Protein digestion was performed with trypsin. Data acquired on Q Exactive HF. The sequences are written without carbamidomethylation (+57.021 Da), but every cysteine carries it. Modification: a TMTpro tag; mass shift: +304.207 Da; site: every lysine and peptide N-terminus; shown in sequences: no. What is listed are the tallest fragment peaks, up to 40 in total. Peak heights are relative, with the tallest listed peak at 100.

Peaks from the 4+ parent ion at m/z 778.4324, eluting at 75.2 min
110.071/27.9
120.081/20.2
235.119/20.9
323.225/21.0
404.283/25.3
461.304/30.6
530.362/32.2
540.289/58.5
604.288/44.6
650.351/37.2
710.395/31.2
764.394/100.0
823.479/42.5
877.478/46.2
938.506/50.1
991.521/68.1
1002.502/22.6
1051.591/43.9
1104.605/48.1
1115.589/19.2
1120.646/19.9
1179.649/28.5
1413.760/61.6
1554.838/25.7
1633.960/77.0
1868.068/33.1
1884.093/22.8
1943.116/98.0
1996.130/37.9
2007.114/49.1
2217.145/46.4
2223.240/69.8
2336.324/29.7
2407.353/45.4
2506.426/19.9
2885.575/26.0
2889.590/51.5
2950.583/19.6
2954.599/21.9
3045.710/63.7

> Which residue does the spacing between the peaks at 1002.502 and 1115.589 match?
Gap of 113.087 observed, consistent with residue mass 113.084 for leucine or isoleucine (L/I).

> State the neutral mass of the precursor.
Mass (neutral) 3109.700 Da, computed as (m/z − 1.00728) × 4.

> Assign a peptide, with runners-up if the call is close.
VMDNLNLPKPHQIDIAVPANM[+15.9949]R 99%

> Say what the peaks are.
110.071 is imm H | 235.119 is PH internal | 404.283 is b1 | 530.362 is PK internal | 540.289 is y5-CH4SO | 604.288 is y5 | 650.351 is b3 | 710.395 is y7-CH4SO | 764.394 is b4 | 823.479 is y8-CH4SO | 877.478 is b5 | 938.506 is y9-CH4SO | 991.521 is b6 | 1002.502 is y9 | 1051.591 is y16-H2O(2+) | 1104.605 is b7 | 1115.589 is y10 | 1179.649 is y11-CH4SO | 1413.760 is y13-CH4SO | 1633.960 is b9 | 1868.068 is b11 | 1943.116 is y15-CH4SO | 1996.130 is b12 | 2007.114 is y15